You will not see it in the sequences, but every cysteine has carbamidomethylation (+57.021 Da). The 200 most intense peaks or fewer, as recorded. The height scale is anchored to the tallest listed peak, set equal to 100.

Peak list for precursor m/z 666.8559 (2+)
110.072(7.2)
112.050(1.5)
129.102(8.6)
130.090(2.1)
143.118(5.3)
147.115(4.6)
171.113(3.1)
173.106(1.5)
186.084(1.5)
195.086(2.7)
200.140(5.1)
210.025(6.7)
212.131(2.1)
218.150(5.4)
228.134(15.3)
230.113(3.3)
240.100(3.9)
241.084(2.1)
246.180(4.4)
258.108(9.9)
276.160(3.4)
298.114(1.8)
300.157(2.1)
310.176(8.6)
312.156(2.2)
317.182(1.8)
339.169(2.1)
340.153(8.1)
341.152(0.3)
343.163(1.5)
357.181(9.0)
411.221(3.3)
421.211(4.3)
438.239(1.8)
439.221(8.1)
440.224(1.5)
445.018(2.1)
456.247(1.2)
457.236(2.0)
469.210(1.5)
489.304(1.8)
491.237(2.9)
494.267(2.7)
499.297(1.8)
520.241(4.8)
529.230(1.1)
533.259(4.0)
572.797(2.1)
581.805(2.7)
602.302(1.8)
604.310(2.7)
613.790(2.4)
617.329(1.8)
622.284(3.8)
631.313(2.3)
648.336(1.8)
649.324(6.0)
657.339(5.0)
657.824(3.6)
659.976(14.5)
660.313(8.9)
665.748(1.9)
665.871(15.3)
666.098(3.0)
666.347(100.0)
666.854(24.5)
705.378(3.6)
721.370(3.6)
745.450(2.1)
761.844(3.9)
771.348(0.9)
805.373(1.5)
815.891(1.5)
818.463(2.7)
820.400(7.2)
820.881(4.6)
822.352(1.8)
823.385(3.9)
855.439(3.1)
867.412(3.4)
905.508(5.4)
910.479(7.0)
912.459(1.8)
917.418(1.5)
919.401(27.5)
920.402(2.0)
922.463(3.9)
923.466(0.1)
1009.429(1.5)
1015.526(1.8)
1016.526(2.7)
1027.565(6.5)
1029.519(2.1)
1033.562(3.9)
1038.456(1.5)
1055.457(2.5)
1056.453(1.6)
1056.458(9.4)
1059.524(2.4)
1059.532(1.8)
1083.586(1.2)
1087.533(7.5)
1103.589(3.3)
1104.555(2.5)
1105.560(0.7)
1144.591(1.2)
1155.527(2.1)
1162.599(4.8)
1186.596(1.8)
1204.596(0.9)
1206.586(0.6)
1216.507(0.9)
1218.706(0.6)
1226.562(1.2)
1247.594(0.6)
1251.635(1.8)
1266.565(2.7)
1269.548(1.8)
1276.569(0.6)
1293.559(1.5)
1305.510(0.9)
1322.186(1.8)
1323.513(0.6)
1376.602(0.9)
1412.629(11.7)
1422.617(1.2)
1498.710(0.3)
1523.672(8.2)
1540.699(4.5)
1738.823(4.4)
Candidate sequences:
* AVEQSITDKDVK [0.90]
Modified residues: none
Formula: C56H97N15O22
Precursor mass error: +3.0 ppm
Bond coverage: 8 of 11
Precursor neutral mass: 1331.697 Da
Order taken from the database: A1-V2, T7-D8, K9-D10
Fragment matches:
129.10,y1-H2O
143.12,a2
147.12,y1
171.11,b2
246.18,y2
300.16,b3
489.30,y4
572.80,y10-H2O(2+)
581.81,y10(2+)
666.85,precursor(2+)
705.38,y6
818.46,y7
905.51,y8
1015.53,y9-H2O
1016.53,y9-NH3
1033.56,y9
1059.53,a10
1087.53,b10
1144.59,y10-H2O
1162.60,y10
1186.60,b11

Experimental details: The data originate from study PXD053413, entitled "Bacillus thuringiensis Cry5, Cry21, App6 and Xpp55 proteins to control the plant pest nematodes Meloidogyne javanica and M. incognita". The sample was sourced from Bacillus thuringiensis. Protein (10 µg) reduced with DTT, alkylated with iodoacetamide, trypsin digested; nanoLC on C18 (7–40% acetonitrile, 20 min) with data-dependent acquisition on a TripleTOF 6600plus. Cleavage enzyme: trypsin. Mass spectrometer: TripleTOF 6600.